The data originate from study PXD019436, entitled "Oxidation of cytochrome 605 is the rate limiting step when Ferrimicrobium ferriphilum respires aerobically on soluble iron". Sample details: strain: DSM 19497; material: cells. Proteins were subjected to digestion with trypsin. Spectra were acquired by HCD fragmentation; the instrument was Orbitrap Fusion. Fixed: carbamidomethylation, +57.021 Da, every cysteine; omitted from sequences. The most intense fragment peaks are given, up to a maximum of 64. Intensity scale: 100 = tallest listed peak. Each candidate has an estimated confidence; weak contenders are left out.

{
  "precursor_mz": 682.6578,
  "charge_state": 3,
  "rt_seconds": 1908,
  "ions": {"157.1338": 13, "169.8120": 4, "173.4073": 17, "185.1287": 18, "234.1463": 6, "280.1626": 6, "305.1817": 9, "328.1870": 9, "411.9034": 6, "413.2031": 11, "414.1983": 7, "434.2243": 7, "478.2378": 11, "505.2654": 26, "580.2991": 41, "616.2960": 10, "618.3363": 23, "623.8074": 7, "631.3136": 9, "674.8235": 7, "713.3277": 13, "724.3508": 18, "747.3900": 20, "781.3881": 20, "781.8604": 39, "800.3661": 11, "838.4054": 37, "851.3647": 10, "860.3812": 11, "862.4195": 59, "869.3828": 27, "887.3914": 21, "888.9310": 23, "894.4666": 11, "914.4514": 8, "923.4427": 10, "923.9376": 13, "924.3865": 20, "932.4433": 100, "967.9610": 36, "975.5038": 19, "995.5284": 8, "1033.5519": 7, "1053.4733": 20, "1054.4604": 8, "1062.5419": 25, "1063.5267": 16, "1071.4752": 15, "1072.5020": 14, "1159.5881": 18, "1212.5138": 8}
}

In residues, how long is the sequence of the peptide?
It has 19 residues.

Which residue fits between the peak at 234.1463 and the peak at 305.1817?
The spacing comes out at 71.0354. That corresponds to alanine (A), residue mass 71.0371.

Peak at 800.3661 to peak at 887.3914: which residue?
Difference 87.0253, in line with serine (S) (residue mass 87.0320).

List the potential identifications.
1. LEHFDASSPSLDEIAQ(+0.98)ASK (0.99)

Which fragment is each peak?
[(157.13, "IA-CO internal"), (185.13, "IA internal"), (234.15, "y2+"), (305.18, "y3+"), (413.20, "PSLD internal"), (434.22, "y4+"), (505.27, "y5+"), (580.30, "y11++"), (623.81, "y12++"), (713.33, "b6+"), (747.39, "y7+"), (800.37, "b7+"), (862.42, "y8+"), (869.38, "b8-H2O+"), (887.39, "b8+"), (975.50, "y9+"), (1053.47, "b10-H2O+"), (1062.54, "y10+"), (1071.48, "b10+"), (1159.59, "y11+")]

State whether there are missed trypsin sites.
No site was missed.

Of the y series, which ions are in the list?
y2, y3, y4, y5, y7, y8, y9, y10, y11 and y12.

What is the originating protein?
Ribosome maturation factor RimP (rimP, A0A0D8FVX1), residues 36 to 54.

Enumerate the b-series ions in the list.
b6, b7, b8 and b10.